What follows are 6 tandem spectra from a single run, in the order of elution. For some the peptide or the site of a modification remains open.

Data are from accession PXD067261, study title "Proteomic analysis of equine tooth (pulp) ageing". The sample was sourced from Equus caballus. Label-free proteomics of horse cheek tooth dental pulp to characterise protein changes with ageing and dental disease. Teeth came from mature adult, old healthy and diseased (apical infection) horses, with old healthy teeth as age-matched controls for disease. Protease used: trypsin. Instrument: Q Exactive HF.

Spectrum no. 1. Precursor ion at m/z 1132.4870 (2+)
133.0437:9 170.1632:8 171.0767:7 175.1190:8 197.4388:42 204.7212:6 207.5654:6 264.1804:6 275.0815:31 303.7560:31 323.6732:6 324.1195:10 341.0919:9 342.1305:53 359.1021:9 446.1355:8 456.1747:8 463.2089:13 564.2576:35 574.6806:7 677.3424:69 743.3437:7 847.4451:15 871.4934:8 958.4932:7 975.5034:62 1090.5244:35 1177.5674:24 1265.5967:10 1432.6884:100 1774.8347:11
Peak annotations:
ion	m/z
Imm-C(cam)	133.0437
y1	175.1190
int. C[+57.0215]N	275.0815
int. PED-H2O	324.1195
int. PED	342.1305
b3-H2O	359.1021
int. NPED	456.1747
y3	463.2089
y4	564.2576
y5	677.3424
y7	847.4451
y8	975.5034
y9	1090.5244
y10	1177.5674
y13	1432.6884
ID: ESC[+57.0215]NPEDPASSN[+0.9840]QAVLTC[+57.0215]QR
ID confidence: fairly high, 90%
Not ruled out: none in contention
Modified residues: carbamidomethylation on C3, deamidation on N12 and carbamidomethylation on C18
Chemical formula: C88H142N28O38S2
Intensity explained: 73%
Cleavages seen: 9 of 19
Residues whose order the peaks leave open: E1-D7, P8-S10, A14-V15, C18-Q19

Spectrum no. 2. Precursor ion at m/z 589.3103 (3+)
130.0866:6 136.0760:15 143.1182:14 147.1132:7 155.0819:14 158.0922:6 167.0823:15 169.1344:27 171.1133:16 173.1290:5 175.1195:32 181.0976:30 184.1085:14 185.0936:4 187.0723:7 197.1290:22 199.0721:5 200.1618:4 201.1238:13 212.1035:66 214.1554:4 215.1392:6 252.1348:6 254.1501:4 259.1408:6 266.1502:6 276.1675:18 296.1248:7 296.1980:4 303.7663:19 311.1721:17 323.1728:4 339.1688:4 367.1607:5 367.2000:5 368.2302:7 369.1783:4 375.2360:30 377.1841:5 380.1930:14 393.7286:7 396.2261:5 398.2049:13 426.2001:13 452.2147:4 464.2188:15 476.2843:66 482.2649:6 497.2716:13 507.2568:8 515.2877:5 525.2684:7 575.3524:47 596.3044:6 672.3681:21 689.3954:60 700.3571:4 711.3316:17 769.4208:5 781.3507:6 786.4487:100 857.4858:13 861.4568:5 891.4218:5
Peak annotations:
ion	m/z
int. VA-CO	143.1182
int. GP	155.0819
y1-NH3	158.0922
int. PV-CO	169.1344
int. VA	171.1133
int. VT-CO	173.1290
y1	175.1195
int. PN-CO	184.1085
int. AD	187.0723
int. PV	197.1290
int. VT	201.1238
int. PN	212.1035
int. GPV	254.1501
y2-NH3	259.1408
y2	276.1675
int. PVV	296.1980
int. PNV	311.1721
int. PTAP	367.2000
int. DGPV	369.1783
y3	375.2360
y7++	393.7286
a5	398.2049
b5	426.2001
y4	476.2843
int. PVVAD	482.2649
a6	497.2716
b6-H2O	507.2568
b6	525.2684
y5	575.3524
b7	596.3044
y6-NH3	672.3681
y6	689.3954
b8	711.3316
y7-NH3	769.4208
y7	786.4487
y8	857.4858
b10-H2O	891.4218
ID: GDGPVVADPTAPNVTVTR
ID confidence: high, 99%
Not ruled out: none in contention
Modified residues: none
Chemical formula: C75H124N22O27
Intensity explained: 77%
Cleavages seen: 12 of 17
Residues whose order the peaks leave open: G1-V5, P9-T10

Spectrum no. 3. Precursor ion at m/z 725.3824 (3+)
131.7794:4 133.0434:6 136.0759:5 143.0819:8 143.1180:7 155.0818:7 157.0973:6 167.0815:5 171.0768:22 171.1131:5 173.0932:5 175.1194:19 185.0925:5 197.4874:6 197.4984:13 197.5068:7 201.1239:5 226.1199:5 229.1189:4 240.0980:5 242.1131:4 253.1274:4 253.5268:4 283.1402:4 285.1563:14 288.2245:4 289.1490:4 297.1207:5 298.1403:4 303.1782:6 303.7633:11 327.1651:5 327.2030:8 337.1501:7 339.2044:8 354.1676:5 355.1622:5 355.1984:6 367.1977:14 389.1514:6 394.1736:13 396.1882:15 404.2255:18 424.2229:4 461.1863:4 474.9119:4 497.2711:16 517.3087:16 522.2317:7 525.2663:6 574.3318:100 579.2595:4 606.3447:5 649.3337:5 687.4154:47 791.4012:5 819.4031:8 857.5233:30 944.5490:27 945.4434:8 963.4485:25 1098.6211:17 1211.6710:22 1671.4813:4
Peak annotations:
ion	m/z
int. P[+15.9949]G-CO	143.0819
int. GL-CO	143.1180
int. GP	155.0818
int. GV	157.0973
int. PS-H2O	167.0815
int. P[+15.9949]G	171.0768
int. GL	171.1131
y1	175.1194
int. PS	185.0925
int. PQ	226.1199
b3-H2O	240.0980
int. GPS	242.1131
int. GPQ	283.1402
b4-H2O	297.1207
y3	303.1782
int. GVP[+15.9949]G	327.1651
int. SP[+15.9949]GP	355.1622
int. PSGL	355.1984
int. PP[+15.9949]GV	367.1977
b5-H2O	394.1736
int. P[+15.9949]GPQ	396.1882
y4	404.2255
y5	517.3087
b6-H2O	522.2317
int. P[+15.9949]GPSGL	525.2663
y6	574.3318
b7-H2O	579.2595
y13++	606.3447
y7	687.4154
y9	857.5233
y10	944.5490
b11-H2O	945.4434
b11	963.4485
y12	1098.6211
y13	1211.6710
ID: GSP[+15.9949]GPQGPP[+15.9949]GVP[+15.9949]GPSGLIGITGAR
ID confidence: medium, 70%
Not ruled out: none in contention

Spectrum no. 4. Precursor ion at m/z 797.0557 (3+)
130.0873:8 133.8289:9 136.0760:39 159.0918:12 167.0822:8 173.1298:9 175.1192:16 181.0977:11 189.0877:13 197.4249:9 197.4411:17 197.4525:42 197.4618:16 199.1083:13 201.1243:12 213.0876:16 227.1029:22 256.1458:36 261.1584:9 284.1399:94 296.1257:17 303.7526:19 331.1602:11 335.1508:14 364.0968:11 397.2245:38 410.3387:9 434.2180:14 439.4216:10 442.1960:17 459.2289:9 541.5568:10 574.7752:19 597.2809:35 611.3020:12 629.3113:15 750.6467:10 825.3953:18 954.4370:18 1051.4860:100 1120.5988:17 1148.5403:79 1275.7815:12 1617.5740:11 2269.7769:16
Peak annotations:
ion	m/z
Imm-Y	136.0760
Imm-W	159.0918
y1	175.1192
y2	335.1508
int. PWI	397.2245
y3	434.2180
int. PN[+0.9840]TQ	442.1960
y9++	574.7752
y4	597.2809
int. PWIMT	629.3113
y6	825.3953
y7	954.4370
y8	1051.4860
y9	1148.5403
ID: VAPWIMTPN[+0.9840]TQPPEEVYVC[+57.0215]R picked at isotope +1
ID confidence: low, 60%
Not ruled out: VAPWIMTPNTQPPEEVYVC[+57.0215]R picked at isotope +2 [very low, 15%]; VAPWIMTPNTQ[+0.9840]PPEEVYVC[+57.0215]R picked at isotope +1 [very low, 15%]

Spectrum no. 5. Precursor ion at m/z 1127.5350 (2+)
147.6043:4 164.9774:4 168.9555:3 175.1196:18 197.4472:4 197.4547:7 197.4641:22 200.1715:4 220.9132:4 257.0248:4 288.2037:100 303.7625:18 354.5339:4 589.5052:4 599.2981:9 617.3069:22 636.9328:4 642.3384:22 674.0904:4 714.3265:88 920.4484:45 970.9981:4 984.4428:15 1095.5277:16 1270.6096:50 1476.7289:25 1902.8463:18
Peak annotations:
ion	m/z
y1	175.1196
y2	288.2037
b5	599.2981
b6	714.3265
y8-CH4SO	920.4484
y8	984.4428
precursor-CH4SO++	1095.5277
b11	1270.6096
y13-CH4SO	1476.7289
b17-CH4SO	1902.8463
ID: C[+39.9949]SVIRDSLLQDGEFTM[+15.9949]DLR
ID confidence: very low, 35%
Not ruled out: none in contention

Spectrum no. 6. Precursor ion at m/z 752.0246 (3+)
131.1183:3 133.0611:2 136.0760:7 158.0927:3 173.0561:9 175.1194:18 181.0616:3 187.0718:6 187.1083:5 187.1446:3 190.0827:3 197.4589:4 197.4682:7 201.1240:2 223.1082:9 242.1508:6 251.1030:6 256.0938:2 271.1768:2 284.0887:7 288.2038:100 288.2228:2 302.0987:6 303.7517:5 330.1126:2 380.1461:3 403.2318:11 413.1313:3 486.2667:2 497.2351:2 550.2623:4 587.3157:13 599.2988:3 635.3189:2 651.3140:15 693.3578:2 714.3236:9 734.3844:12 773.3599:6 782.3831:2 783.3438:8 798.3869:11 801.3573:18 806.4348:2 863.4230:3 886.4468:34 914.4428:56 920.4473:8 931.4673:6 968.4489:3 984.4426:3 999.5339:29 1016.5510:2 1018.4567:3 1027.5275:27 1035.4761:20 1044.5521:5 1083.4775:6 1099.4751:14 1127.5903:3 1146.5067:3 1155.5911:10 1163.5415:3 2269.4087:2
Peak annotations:
ion	m/z
y1-NH3	158.0927
int. DG	173.0561
y1	175.1194
int. GE	187.0718
int. SV	187.1083
int. SL	201.1240
int. LQ	242.1508
y2-NH3	271.1768
int. DGE-H2O	284.0887
y2	288.2038
int. DGE	302.0987
b3	330.1126
y3	403.2318
y4-CH4SO	486.2667
y4	550.2623
y5-CH4SO	587.3157
b5	599.2988
y5	651.3140
b6	714.3236
y6-CH4SO	734.3844
a7	773.3599
b7-H2O	783.3438
y6	798.3869
b7	801.3573
y7-CH4SO	863.4230
a8	886.4468
b8	914.4428
y8-CH4SO	920.4473
y8	984.4426
a9	999.5339
b9	1027.5275
y9-CH4SO	1035.4761
y9	1099.4751
a10	1127.5903
b10	1155.5911
y10-CH4SO	1163.5415
ID: C[+39.9949]SVIRDSLLQDGEFTM[+15.9949]DLR
ID confidence: medium, 70%
Not ruled out: none in contention